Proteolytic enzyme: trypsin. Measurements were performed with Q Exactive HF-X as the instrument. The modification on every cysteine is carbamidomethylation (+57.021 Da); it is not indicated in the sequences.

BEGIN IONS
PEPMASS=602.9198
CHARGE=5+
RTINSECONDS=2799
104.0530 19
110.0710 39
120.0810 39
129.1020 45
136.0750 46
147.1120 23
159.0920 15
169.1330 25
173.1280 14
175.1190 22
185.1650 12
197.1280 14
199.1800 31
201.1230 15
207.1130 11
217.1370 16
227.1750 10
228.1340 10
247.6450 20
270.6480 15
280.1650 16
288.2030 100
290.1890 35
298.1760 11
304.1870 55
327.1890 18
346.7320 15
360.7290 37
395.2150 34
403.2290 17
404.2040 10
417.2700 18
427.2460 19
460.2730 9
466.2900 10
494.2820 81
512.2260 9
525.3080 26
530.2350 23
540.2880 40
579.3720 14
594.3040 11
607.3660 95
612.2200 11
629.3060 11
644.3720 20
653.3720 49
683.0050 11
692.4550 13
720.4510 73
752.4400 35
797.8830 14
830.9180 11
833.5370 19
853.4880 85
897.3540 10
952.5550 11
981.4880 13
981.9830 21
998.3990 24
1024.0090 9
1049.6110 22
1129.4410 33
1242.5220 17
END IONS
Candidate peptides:
1. TRHVIIIMTDGLHNMGGDPVTVIHDIR: confident
Formula: C130H216N40O38S2
Monoisotopic mass: 3009.5641 Da
Precursor error: -0.5 ppm
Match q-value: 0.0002
Neutral mass: 3009.563 Da
Order not fixed by the main ion series: T1-H3, T9-L12, H13-D18
Explained peaks:
y2 288.2030
b5 607.3660
y7 853.4880
b4 494.2820
b6 720.4510
b5++ 304.1870
y5 653.3720
y4 540.2880
Imm-H 110.0710
b6++ 360.7290
y6 752.4400
b3 395.2150
int(II-CO) 199.1800
y9++ 525.3080
int(PV-CO) 169.1330
y9 1049.6110
y1 175.1190
b18++ 13C 981.9830
b4++ 247.6450
y7++ 427.2460
Imm-M 104.0530
b7 833.5370
b7++ 417.2700
y5++ 327.1890
y3 403.2290
int(PVT-H2O) 280.1650
y4++ 270.6480
int(VT) 201.1230
int(VT-CO) 173.1280
int(PV) 197.1280
a5 579.3720
a6 692.4550
b18++ 981.4880
y19+++ 683.0050
int(PVT) 298.1760
y8 952.5550
y15++ 830.9180
int(II) 227.1750
a4 466.2900
y19++ 1024.0090